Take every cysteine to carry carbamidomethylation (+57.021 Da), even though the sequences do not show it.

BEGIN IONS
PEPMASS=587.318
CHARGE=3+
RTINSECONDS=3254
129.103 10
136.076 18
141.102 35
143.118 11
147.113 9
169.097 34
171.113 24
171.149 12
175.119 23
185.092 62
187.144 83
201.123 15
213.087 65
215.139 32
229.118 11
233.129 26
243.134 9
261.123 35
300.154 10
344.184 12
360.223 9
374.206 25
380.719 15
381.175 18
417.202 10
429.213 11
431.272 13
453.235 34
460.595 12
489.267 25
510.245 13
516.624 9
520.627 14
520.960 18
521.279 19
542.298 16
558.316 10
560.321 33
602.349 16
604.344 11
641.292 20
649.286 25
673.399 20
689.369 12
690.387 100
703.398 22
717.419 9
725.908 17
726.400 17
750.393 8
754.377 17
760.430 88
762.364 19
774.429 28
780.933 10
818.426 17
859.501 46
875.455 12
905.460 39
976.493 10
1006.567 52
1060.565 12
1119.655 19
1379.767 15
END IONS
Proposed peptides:
#1 PDPAPYLFVSLEQKR (confidence 99%)
Molecular formula: C82H126N20O23
Calculated mass: 1758.9305 Da
Share of listed intensity explained: 61%
Organism: Psylliodes chrysocephalus
Observed mass: 1758.932 Da
Specificity: one end was not made by the enzyme
Fragment assignments: y1 at 175.119, y3 at 431.272, y5 at 673.399, y6 at 760.430, y6 2+ at 380.719, y7 at 859.501, y8 at 1006.567, y9 at 1119.655, y11 at 1379.767, y11 2+ at 690.387, y12 2+ at 725.908, y13 2+ at 774.429, y13 3+ at 516.624, b2 at 213.087, b4 at 381.175, b6 at 641.292, b7 at 754.377, a2 at 185.092, internal-PA-CO at 141.102, internal-PA at 169.097, internal-SL at 201.123, internal-LE-CO at 215.139, internal-PY-CO at 233.129, internal-LE at 243.134, internal-PY at 261.123, internal-PYL at 374.206, internal-PAPY at 429.213, internal-PYLF at 521.279, internal-PAPYL at 542.298, internal-PAPYLF at 689.369, imm Y at 136.076

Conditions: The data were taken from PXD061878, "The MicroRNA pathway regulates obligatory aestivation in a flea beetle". Sample from Psylliodes chrysocephalus. Sample conditions: material: whole body, adult females (pool of 4). The proteins underwent trypsin digestion. Run on Q Exactive, fragmented with HCD.